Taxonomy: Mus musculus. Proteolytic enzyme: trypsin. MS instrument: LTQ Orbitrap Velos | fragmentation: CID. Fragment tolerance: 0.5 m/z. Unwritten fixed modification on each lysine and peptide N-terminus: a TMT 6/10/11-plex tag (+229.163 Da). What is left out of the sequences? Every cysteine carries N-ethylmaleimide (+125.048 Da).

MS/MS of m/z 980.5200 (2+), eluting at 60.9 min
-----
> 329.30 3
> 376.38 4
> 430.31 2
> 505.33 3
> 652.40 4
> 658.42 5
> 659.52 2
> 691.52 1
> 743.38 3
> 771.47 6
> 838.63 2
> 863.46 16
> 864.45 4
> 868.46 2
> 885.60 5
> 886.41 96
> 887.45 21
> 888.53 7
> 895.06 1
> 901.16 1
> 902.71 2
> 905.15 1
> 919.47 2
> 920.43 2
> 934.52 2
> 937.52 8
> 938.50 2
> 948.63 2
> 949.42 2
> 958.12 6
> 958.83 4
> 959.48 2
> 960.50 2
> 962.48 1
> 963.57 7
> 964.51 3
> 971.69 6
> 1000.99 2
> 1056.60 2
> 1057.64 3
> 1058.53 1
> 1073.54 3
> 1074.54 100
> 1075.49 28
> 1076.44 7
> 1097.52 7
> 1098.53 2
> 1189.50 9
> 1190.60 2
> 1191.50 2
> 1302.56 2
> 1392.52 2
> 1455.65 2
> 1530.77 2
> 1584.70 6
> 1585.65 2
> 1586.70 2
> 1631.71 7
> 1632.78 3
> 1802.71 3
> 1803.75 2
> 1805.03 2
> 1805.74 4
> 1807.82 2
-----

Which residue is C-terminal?
K = lysine.

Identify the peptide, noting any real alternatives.
VTCIDPNPNFEK (prob. 99%)

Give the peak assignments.
mz,ion
329.30,b1
376.38,y1
430.31,b2
505.33,y2
652.40,y3
658.42,b3
659.52,b3+i
743.38,a4
771.47,b4
863.46,y5
864.45,y5+i
868.46,b5-H2O
886.41,b5
887.45,b5+i
959.48,y6-H2O
971.69,p-H2O(2+)
1057.64,y7-NH3
1058.53,y7-NH3+i
1074.54,y7
1075.49,y7+i
1097.52,b7
1098.53,b7+i
1189.50,y8
1190.60,y8+i
1455.65,b10
1584.70,b11
1585.65,b11+i
1631.71,y11
1632.78,y11+i

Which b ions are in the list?
b1, b2, b3, b4, b5, b7, b10 and b11.

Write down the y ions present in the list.
y1, y2, y3, y5, y7, y8 and y11.

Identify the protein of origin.
Methyltransferase hypoxia inducible domain containing 1 (Methig1, Q76I26), residues 94 to 105; the same sequence is also encoded elsewhere (other genes: 3).